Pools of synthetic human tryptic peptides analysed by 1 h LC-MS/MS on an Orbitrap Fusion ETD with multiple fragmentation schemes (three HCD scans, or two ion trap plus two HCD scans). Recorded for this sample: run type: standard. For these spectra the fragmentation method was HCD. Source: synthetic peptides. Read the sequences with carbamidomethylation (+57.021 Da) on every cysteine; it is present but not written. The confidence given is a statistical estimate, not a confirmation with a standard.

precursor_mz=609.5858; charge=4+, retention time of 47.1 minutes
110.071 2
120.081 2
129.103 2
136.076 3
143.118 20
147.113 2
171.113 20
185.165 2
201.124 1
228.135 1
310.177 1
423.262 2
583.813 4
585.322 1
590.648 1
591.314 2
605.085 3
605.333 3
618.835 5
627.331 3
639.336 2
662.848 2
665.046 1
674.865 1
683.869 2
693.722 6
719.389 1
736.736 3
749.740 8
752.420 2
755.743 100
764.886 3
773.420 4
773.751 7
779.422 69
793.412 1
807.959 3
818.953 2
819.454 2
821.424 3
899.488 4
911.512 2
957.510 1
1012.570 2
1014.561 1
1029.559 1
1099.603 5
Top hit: VAGESGLGKSTLVHSLFLTDLYK - very strong, 99%
Mods: none | Elemental formula: C111H179N27O34 | Monoisotopic mass: 2434.3108 Da | Intensity explained: 83% | Backbone bonds with an ion: 15 of 22 | Neutral mass: 2434.314 Da | Order taken from the database: S5-L7, G8-K9, S10-V13, T19-D20
Fragment assignments:
110.071 2 imm H
120.081 2 imm F
129.103 2 y1-H2O
136.076 3 imm Y
143.118 20 a2
147.113 2 y1
171.113 20 b2
185.165 2 ?
201.124 1 int(SL)
228.135 1 b3
310.177 1 y2
423.262 2 y3
583.813 4 ?
585.322 1 ?
590.648 1 ?
591.314 2 ?
605.085 3 prec-H2O⁴⁺
605.333 3 prec-NH3⁴⁺
618.835 5 y10²⁺
627.331 3 ?
639.336 2 y5
662.848 2 ?
665.046 1 ?
674.865 1 ?
683.869 2 ?
693.722 6 y19³⁺
719.389 1 ?
736.736 3 y20³⁺
749.740 8 ?
752.420 2 y6
755.743 100 y21³⁺
764.886 3 ?
773.420 4 ?
773.751 7 ?
779.422 69 y22³⁺
793.412 1 ?
807.959 3 ?
818.953 2 y14²⁺
819.454 2 y14²⁺ M+1
821.424 3 ?
899.488 4 y7
911.512 2 y16²⁺
957.510 1 ?
1012.570 2 y8
1014.561 1 ?
1029.559 1 ?
1099.603 5 y9